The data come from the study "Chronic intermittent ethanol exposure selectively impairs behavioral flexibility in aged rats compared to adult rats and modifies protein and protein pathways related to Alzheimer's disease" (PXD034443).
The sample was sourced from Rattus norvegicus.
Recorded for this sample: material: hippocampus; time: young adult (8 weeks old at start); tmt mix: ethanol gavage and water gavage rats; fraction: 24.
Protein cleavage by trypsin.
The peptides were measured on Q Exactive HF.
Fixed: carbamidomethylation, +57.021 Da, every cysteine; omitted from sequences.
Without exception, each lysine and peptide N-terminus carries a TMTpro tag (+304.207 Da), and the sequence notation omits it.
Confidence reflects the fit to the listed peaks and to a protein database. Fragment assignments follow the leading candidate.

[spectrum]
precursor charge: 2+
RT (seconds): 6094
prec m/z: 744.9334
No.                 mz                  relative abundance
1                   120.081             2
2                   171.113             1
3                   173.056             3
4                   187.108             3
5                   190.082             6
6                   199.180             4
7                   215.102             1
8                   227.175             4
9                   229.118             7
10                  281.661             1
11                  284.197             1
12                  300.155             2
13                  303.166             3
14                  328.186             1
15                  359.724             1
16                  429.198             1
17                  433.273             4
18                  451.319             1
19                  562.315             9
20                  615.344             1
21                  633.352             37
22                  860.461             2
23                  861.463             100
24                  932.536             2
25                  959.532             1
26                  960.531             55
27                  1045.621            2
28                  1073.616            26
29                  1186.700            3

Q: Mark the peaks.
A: 190.082 (y2 +GN); 303.166 (y3 +L); 433.273 (b1 +Q); 562.315 (b2 +E); 633.352 (b3 +A); 861.463 (b5 +ID); 960.531 (b6 +V); 1073.616 (b7 +L); 1186.700 (b8 +L); 173.056 (y2-NH3); 615.344 (b3-H2O); 932.536 (a6); 1045.621 (a7); 171.113 (int. LG); 187.108 (int. DV-CO); 199.180 (int. LL-CO); 215.102 (int. DV); 227.175 (int. LL); 229.118 (int. ID); 284.197 (int. LLG); 300.155 (int. AID); 328.186 (int. IDV); 429.198 (int. EAID)

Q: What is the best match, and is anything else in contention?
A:
1. QEAIDVLLLGN: 99%

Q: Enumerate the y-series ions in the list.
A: y2 and y3.

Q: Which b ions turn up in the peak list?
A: b1, b2, b3, b5, b6, b7 and b8.

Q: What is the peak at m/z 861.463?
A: The ion at m/z 861.463 is b5, corresponding to the first 5 residues (QEAID), charge 1+.

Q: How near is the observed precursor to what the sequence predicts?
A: The deviation from the calculated m/z of 744.9333 is +0.2 ppm.